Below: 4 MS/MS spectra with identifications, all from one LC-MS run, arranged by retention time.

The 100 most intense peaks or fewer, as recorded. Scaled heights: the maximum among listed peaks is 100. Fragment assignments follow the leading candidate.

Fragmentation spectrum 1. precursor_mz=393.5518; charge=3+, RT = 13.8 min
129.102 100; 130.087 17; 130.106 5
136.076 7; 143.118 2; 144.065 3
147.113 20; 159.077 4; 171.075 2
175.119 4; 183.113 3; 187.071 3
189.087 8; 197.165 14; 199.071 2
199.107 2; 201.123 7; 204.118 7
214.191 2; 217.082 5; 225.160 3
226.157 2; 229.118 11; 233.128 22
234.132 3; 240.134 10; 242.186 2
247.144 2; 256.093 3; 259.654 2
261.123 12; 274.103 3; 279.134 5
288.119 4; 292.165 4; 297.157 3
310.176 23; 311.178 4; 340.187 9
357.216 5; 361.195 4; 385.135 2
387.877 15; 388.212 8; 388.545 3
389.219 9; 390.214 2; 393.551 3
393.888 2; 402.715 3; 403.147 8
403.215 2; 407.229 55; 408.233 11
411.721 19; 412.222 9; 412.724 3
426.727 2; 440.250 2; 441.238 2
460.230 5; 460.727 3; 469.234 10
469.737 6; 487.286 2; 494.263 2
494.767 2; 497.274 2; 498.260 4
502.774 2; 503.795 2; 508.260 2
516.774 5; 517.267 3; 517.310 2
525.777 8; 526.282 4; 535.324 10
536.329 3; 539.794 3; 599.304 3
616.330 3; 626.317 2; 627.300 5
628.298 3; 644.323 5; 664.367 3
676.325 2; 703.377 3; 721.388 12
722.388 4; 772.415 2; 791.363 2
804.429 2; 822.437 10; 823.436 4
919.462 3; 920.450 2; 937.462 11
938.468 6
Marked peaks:
147.113: y1
310.176: y2
407.229: y3
204.118: y3^2
535.324: y4
664.367: y5
721.388: y6
361.195: y6^2
822.437: y7
411.721: y7^2
937.462: y8
469.234: y8^2
525.777: y9^2
242.186: b2
357.216: b3
644.323: b6
772.415: b7
516.774: b9^2
129.102: y1-H2O
130.087: y1-NH3
292.165: y2-H2O
389.219: y3-H2O
517.310: y4-H2O
259.654: y4-NH3^2
703.377: y6-H2O
804.429: y7-H2O
402.715: y7-H2O^2
460.230: y8-H2O^2
517.267: y9-NH3^2
225.160: b2-NH3
340.187: b3-NH3
440.250: b4-H2O
441.238: b4-NH3
497.274: b5-H2O
498.260: b5-NH3
626.317: b6-H2O
627.300: b6-NH3
426.727: b8-NH3^2
508.260: b9-NH3^2
214.191: a2
616.330: a6
387.877: p-NH3^3
393.551: p^3
159.077: internal-TG
187.071: internal-GE
189.087: internal-DT-CO
199.071: internal-DT-H2O
201.123: internal-ID-CO
217.082: internal-DT
226.157: internal-KP
229.118: internal-ID
233.128: internal-PY-CO
256.093: internal-DTG-H2O
261.123: internal-PY
274.103: internal-DTG
288.119: internal-TGE
403.147: internal-DTGE
412.222: internal-GEKP
136.076: immonium Y
130.106: y1-H2O+i
234.132: internal-PY-CO+i
311.178: y2+i
388.212: p-NH3^3+i
388.545: p-NH3^3+2i
393.888: p^3+i
403.215: y7-H2O^2+i
408.233: y3+i
460.727: y8-H2O^2+i
469.737: y8^2+i
526.282: y9^2+i
536.329: y4+i
628.298: b6-NH3+i
722.388: y6+i
823.436: y7+i
938.468: y8+i
Possible peptides:
- KIDTGEKPYK - high, 99%

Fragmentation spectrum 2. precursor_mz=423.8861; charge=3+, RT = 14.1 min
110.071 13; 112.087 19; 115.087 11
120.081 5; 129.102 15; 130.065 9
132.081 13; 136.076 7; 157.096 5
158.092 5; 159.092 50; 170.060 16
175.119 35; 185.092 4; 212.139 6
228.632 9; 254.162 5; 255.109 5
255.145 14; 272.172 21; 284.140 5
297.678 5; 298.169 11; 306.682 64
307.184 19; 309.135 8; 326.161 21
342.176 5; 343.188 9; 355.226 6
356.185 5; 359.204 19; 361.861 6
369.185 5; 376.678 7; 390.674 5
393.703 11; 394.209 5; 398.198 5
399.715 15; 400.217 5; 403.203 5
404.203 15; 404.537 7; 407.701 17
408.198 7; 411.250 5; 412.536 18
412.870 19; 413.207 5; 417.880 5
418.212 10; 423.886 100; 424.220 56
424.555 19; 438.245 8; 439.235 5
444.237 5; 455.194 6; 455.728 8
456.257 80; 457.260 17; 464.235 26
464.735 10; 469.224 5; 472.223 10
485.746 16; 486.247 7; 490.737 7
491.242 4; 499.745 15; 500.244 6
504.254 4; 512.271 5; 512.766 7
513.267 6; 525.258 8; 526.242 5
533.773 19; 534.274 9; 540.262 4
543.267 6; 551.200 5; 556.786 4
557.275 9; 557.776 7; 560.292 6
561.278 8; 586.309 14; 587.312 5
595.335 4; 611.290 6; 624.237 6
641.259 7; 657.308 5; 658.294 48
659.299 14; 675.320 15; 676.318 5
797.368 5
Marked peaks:
175.119: y1
272.172: y2
359.204: y3
456.257: y4
228.632: y4^2
306.682: y5^2
399.715: y7^2
464.235: y8^2
361.861: y9^3
343.188: b2
543.267: b4
658.294: b5
407.701: b6^2
499.745: b8^2
158.092: y1-NH3
254.162: y2-H2O
255.145: y2-NH3
342.176: y3-NH3
438.245: y4-H2O
595.335: y5-NH3
297.678: y5-H2O^2
298.169: y5-NH3^2
533.773: y9-NH3^2
326.161: b2-NH3
525.258: b4-H2O
526.242: b4-NH3
797.368: b6-NH3
490.737: b8-H2O^2
444.237: a3
417.880: p-H2O^3
418.212: p-NH3^3
423.886: p^3
157.096: internal-PS-CO
185.092: internal-PS
112.087: immonium R-NH3
159.092: immonium W
307.184: y5^2+i
400.217: y7^2+i
424.220: p^3+i
424.555: p^3+2i
457.260: y4+i
464.735: y8^2+i
491.242: b8-H2O^2+i
500.244: b8^2+i
534.274: y9-NH3^2+i
659.299: b5+i
Possible peptides:
- WREADRPSPR - high, 99%

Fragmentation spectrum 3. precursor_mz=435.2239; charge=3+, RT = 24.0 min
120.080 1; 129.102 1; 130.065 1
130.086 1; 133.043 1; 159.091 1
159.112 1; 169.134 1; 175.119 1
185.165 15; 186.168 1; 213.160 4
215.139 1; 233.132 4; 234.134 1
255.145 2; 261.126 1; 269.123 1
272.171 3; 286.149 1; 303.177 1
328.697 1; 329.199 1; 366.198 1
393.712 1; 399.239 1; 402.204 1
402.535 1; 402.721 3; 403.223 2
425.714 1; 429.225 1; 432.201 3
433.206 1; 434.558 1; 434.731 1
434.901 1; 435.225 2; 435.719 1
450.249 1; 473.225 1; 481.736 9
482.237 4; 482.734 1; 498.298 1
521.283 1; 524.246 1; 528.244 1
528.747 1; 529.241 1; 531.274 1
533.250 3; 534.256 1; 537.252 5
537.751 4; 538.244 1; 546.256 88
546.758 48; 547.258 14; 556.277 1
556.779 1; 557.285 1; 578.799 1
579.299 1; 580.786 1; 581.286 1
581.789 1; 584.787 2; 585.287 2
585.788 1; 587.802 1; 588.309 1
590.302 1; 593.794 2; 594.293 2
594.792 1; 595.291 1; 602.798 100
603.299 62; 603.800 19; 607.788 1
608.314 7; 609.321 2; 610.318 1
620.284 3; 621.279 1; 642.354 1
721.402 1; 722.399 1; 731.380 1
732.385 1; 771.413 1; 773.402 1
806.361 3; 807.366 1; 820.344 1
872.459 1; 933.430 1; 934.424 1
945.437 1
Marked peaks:
175.119: y1
272.171: y2
432.201: y3
533.250: y4
620.284: y5
806.361: y6
481.736: y7^2
546.256: y8^2
602.798: y9^2
402.204: y9^3
213.160: b2
498.298: b4
771.413: b6
872.459: b7
255.145: y2-NH3
945.437: y7-NH3
473.225: y7-NH3^2
537.252: y8-H2O^2
593.794: y9-H2O^2
556.277: b9-H2O^2
185.165: a2
429.225: p-H2O^3
435.225: p^3
286.149: internal-ER
133.043: immonium C(cam)
159.091: immonium W
186.168: a2+i
402.535: y9^3+i
433.206: y3+i
482.237: y7^2+i
482.734: y7^2+2i
534.256: y4+i
537.751: y8-H2O^2+i
546.758: y8^2+i
547.258: y8^2+2i
556.779: b9-H2O^2+i
557.285: b9-H2O^2+2i
594.293: y9-H2O^2+i
594.792: y9-H2O^2+2i
595.291: y9-H2O^2+3i
603.299: y9^2+i
603.800: y9^2+2i
807.366: y6+i
Possible peptides:
- VLERWSTC(cam)PR - high, 99%

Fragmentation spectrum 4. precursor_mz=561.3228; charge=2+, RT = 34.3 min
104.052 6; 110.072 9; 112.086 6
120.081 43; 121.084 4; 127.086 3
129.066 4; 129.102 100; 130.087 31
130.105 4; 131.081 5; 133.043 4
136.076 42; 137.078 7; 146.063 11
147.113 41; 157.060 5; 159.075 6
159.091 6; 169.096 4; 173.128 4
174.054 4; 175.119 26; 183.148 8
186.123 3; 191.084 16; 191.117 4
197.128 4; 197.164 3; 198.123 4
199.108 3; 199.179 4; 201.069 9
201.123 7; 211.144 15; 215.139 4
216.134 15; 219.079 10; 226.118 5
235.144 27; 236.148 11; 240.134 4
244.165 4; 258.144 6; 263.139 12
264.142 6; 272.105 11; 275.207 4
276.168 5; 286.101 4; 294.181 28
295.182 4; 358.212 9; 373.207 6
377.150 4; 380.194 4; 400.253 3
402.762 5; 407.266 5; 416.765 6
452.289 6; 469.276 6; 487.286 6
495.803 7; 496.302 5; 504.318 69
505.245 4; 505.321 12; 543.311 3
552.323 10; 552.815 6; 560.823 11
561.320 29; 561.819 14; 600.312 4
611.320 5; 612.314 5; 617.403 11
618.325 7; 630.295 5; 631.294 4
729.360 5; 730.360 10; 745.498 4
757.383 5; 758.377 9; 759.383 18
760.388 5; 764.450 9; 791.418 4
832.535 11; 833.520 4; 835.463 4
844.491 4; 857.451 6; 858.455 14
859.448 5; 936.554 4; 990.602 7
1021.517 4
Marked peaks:
147.113: y1
294.181: y2
407.266: y3
504.318: y4
617.403: y5
745.498: y6
832.535: y7
416.765: y7^2
452.289: y8^2
990.602: y9
495.803: y9^2
219.079: b2
377.150: b4
505.245: b5
618.325: b6
129.102: y1-H2O
130.087: y1-NH3
487.286: y4-NH3
201.069: b2-H2O
272.105: b3-H2O
600.312: b6-H2O
191.084: a2
552.323: p-H2O^2
552.815: p-NH3^2
561.320: p^2
358.212: internal-PLF
400.253: internal-ASKI
104.052: immonium M
120.081: immonium F
121.084: immonium F+i
130.105: y1-H2O+i
295.182: y2+i
496.302: y9^2+i
505.321: y4+i
561.819: p^2+i
Possible peptides:
- MSASKIPLFK - high, 99%

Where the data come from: The fragments were produced by HCD. The peptides are synthetic standards.